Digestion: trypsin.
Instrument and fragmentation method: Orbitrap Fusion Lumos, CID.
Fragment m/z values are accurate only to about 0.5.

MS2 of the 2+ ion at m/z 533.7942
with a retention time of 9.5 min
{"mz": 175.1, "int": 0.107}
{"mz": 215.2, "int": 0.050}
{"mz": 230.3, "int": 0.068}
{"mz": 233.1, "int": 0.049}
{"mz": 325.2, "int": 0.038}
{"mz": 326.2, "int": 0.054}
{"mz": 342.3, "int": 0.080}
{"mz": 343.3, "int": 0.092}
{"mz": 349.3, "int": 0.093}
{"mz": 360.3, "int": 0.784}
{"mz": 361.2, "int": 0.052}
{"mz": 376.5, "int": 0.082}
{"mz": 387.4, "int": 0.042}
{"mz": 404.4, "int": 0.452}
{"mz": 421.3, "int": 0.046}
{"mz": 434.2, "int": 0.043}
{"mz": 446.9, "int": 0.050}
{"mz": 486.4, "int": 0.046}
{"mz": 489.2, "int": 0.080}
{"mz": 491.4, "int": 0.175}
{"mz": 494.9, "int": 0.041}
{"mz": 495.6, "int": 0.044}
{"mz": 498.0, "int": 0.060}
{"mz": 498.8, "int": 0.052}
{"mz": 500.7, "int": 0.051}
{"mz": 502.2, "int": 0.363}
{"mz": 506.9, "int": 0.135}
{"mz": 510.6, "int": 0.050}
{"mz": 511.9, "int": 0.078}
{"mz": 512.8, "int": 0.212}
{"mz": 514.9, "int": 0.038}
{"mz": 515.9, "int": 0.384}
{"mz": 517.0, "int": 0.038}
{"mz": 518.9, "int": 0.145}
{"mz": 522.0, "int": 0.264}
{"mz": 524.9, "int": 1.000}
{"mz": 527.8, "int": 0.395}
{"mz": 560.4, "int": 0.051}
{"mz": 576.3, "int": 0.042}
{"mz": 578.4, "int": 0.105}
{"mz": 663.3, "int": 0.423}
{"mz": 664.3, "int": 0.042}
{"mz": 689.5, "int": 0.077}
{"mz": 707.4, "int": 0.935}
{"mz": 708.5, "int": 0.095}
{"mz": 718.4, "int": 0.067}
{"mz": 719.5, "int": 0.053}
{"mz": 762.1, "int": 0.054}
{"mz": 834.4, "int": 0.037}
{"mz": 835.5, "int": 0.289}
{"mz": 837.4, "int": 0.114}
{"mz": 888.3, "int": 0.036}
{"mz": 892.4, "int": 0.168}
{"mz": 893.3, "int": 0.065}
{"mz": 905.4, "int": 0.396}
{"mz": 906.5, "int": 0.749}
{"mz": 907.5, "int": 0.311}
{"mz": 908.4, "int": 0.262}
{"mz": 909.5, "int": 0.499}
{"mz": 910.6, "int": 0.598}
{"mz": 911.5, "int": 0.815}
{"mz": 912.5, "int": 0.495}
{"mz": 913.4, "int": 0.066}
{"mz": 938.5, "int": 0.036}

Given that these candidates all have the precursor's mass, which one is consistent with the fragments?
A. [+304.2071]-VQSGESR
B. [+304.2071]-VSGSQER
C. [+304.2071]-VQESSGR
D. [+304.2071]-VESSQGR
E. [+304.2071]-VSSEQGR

Answer E: [+304.2071]-VSSEQGR.

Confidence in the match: secure, 99%
Marked peaks: 175.1 [y1 +R], 360.3 [y3 +QG], 489.2 [y4 +E], 576.3 [y5 +S], 663.3 [y6 +S], 404.4 [b1 +[+304.2071]-V], 491.4 [b2 +S], 578.4 [b3 +S], 707.4 [b4 +E], 835.5 [b5 +Q], 892.4 [b6 +G], 215.2 [y2-NH3], 342.3 [y3-H2O], 343.3 [y3-NH3], 560.4 [b3-H2O], 689.5 [b4-H2O], 376.5 [a1], 524.9 [p-H2O++], 361.2 [y3 M+1], 664.3 [y6 M+1], 708.5 [b4 M+1], 893.3 [b6 M+1]